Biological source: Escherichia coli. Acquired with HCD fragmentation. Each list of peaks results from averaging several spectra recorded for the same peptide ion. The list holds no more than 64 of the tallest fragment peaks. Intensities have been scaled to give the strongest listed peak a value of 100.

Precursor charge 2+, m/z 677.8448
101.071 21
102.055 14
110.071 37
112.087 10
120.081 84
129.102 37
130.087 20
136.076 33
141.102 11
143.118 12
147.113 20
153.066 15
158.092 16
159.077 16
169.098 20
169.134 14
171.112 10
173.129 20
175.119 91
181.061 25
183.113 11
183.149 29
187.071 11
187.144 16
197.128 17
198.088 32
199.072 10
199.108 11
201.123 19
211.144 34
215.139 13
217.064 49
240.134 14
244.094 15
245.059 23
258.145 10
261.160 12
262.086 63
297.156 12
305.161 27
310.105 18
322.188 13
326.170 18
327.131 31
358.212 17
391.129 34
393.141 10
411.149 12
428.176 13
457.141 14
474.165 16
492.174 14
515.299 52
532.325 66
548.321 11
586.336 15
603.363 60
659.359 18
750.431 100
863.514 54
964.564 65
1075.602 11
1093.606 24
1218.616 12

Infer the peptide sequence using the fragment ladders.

The precursor appears at m/z 677.8448 with charge 2+; its neutral mass is 1353.675 Da.

Start at 19.018 (water plus a proton) and follow the y series from the C-terminus:
y1 175.119: +156.101 = R
y2 322.188: +147.069 = F
y4 532.325: +210.137 = a gap that may be L/I + P (this step gives no order)
y5 603.363: +71.038 = A
y6 750.431: +147.068 = F
y7 863.514: +113.083 = L/I
y8 964.564: +101.050 = T
y9 1093.606: +129.042 = E
Gap between the last y ion and the whole peptide (MH+): 261.08 = a gap that may be M(+15.99) + N (this step gives no order)

b series, read from the N-terminus, starting from a proton (1.007):
b2 262.086: +261.079 = a gap that may be M(+15.99) + N (this step gives no order)
b3 391.129: +129.043 = E
b4 492.174: +101.045 = T

Result: [gap 261.079]ETLFA[gap 210.137]FR, incomplete where a mass is shown. L = Leu or Ile.

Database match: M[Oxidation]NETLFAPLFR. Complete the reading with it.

M[Oxidation]N weighs 261.078, for the gap of 261.079.
PL weighs 210.137, for the gap of 210.137.
Whole peptide: calculated 1353.675 Da, measured 1353.675.

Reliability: firm
Assignments: 102.055 [imm E], 112.087 [imm R-NH3], 120.081 [imm F], 141.102 [internal AP-CO], 158.092 [y1-NH3], 169.098 [internal AP], 175.119 [y1], 183.149 [internal PL-CO], 187.144 [internal TL-CO], 197.128 [internal TL-H2O], 198.088 [b2-CH4SO], 211.144 [internal PL], 215.139 [internal TL], 244.094 [internal NE], 245.059 [b2-NH3], 261.160 [internal LF], 262.086 [b2], 305.161 [y2-NH3], 322.188 [y2], 327.131 [b3-CH4SO], 358.212 [internal PLF], 391.129 [b3], 428.176 [b4-CH4SO], 474.165 [b4-H2O], 492.174 [b4], 515.299 [y4-NH3], 532.325 [y4], 586.336 [y5-NH3], 603.363 [y5], 750.431 [y6], 863.514 [y7], 964.564 [y8], 1075.602 [y9-H2O], 1093.606 [y9]